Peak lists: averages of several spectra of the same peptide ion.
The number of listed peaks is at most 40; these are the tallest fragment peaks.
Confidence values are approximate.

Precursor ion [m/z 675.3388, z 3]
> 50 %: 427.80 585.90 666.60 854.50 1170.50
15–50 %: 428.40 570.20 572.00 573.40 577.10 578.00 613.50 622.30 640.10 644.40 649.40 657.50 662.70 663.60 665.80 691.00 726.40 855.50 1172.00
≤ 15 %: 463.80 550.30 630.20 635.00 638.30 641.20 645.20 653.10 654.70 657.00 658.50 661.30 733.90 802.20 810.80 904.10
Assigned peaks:
- y5, 573.40
- y6, 644.40
- y8, 854.50
- y17^3, 622.30
- b9^2, 550.30
- b10, 1170.50
- b10^2, 585.90
- b12^2, 691.00
- b13^2, 726.40
- y11^2 or b10-H2O^2, 577.10
- y8 isotope, 855.50
Candidate: C[+57.0215]LNFAHENLAPLAPSNQK (0.90)
Mods: carbamidomethylation on C1 | Theoretical neutral mass: 2022.9945 Da | Intensity explained: 39% | Protein match: GID complex subunit 8 (gid8, Q10446) | Position in protein: 137-154 | Species: Schizosaccharomyces pombe | Residues the ladder does not order: L2-L9, P11-L12, P14-K18

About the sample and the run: The sample originates from Schizosaccharomyces pombe. Ions fragmented via CID. Fragment tolerance: 0.5 m/z.